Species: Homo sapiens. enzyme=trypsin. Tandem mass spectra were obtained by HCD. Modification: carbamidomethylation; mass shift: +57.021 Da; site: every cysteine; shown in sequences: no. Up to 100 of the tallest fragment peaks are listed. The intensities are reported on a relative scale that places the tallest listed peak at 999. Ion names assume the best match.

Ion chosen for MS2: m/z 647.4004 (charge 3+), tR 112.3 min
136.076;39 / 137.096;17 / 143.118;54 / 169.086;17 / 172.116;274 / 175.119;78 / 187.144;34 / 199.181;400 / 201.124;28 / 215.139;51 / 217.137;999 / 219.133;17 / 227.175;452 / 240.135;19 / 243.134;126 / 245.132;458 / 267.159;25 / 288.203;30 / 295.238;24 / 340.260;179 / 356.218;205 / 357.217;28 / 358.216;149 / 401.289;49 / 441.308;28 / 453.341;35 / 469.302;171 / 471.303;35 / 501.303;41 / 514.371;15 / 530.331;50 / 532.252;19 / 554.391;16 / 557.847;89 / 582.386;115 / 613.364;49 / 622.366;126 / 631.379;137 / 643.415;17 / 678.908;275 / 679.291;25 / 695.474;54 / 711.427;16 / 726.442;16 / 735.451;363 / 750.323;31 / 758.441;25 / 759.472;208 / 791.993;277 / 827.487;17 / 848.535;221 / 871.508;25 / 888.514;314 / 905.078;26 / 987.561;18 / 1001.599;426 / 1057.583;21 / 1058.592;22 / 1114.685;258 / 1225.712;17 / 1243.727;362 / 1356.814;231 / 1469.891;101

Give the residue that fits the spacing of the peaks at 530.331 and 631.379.
Difference 101.048, in line with threonine (T) (residue mass 101.048).

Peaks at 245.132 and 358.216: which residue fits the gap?
The gap amounts to 113.084; the matching residue is leucine or isoleucine (L/I) at residue mass 113.084.

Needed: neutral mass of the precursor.
Neutral mass: 1939.179 Da; formula: (m/z − 1.00728) × 3.

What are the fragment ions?
175.119 y1 +R; 288.203 y2 +I; 401.289 y3 +I; 530.331 y4 +E; 631.379 y5 +T; 759.472 y6 +K; 888.514 y7 +E; 1001.599 y8 +I; 501.303 y8^2+; 1114.685 y9 +I; 557.847 y9^2+; 1243.727 y10 +E; 622.366 y10^2+; 1356.814 y11 +I; 678.908 y11^2+; 1469.891 y12 +I; 735.451 y12^2+; 791.993 y13^2+ +I; 848.535 y14^2+ +I; 905.078 y15^2+ +I; 245.132 b2 +MI; 358.216 b3 +I; 471.303 b4 +I; 613.364 y5-18; 1225.712 y10-18; 726.442 y12-18^2+; 217.137 a2; 199.181 int. II-28; 215.139 int. IE-28; 227.175 int. II; 243.134 int. IE; 340.260 int. III; 356.218 int. IIE; 453.341 int. IIII; 469.302 int. IIIE

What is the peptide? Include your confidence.
MIIIIIEIIEKTEIIR
ID confidence: near certain
Other possibilities: -